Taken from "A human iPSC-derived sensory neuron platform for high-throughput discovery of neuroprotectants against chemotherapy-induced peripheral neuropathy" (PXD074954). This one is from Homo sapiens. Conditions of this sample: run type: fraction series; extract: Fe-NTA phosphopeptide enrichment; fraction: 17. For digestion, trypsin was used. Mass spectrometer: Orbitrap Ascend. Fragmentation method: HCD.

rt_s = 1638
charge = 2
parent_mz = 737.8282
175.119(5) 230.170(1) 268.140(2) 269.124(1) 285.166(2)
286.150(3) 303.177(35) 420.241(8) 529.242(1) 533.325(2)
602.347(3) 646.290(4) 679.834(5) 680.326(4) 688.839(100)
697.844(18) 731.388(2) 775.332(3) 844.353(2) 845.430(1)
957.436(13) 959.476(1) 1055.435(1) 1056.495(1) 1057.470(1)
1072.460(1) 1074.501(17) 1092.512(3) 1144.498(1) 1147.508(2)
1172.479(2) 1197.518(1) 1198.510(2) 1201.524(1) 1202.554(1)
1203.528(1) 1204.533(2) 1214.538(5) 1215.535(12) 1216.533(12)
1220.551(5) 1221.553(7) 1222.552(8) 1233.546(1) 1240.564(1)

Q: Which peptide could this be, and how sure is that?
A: [TMTpro]-DLS[Phospho]ENNDQR [99%]

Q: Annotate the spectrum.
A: 175.119 = y1, 285.166 = y2-H2O, 286.150 = y2-NH3, 303.177 = y2, 420.241 = b1, 533.325 = b2, 602.347 = b3-H3PO4, 646.290 = y5, 688.839 = parent-H3PO4++, 731.388 = b4-H3PO4, 775.332 = y6, 844.353 = y7-H3PO4, 845.430 = b5-H3PO4, 957.436 = y8-H3PO4, 959.476 = b6-H3PO4, 1074.501 = b7-H3PO4, 1172.479 = b7, 1202.554 = b8-H3PO4

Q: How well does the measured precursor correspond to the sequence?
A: Theoretical m/z 737.8284; mass error -0.2 ppm.

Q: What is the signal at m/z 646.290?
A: m/z 646.290 is labelled y5, which refers to the last 5 residues (NNDQR), charge 1+.

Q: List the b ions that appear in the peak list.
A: b1, b2 and b7.